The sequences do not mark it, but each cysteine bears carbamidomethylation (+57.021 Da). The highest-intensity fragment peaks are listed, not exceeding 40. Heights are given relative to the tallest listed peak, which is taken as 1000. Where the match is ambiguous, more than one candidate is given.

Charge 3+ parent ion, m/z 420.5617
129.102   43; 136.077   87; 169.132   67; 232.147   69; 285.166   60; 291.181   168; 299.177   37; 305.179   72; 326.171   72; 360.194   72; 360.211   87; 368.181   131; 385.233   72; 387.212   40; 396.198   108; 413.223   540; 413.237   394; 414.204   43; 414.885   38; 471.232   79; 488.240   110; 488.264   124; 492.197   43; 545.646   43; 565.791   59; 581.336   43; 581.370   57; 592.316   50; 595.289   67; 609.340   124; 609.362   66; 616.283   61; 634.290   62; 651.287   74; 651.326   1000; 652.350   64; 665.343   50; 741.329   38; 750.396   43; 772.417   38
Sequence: RAGQPVYQQGR
Confidence: 0.99
Other contenders: none found
Calculated monoisotopic mass: 1258.6531 Da
Matched intensity: 59%
Backbone bonds with an ion: 6 of 10
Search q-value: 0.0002
Protein match: [F-actin]-monooxygenase MICAL1 (MICAL1, Q8TDZ2)
Location: 70-80
Order not shown by the fragments: R1-G3, Q9-R11
Interpreted peaks:
360.194	y3+
488.264	y4+
651.326	y5+
326.171	y5++
750.396	y6+
285.166	b3+
413.223	b4+
609.340	b6+
305.179	b6++
772.417	b7+
471.232	y4-NH3+
634.290	y5-NH3+
396.198	b4-NH3+
592.316	b6-NH3+
385.233	a4+
414.885	precursor-NH3+++
136.077	immonium Y

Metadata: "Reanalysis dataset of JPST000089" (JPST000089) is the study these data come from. Organism(s): Homo sapiens. Fibroblast protein digest analysed without prefractionation on a 2 m monolithic silica C18 capillary column, TripleTOF 5600; searched with ProteinPilot, X!Tandem and Comet against UniProt/Swiss-Prot human, 1% FDR by target-decoy. Sample conditions: strain: TIG-120; material: dermal fibroblast cells. The enzyme used for digestion was trypsin. The measurements were made on TripleTOF 5600.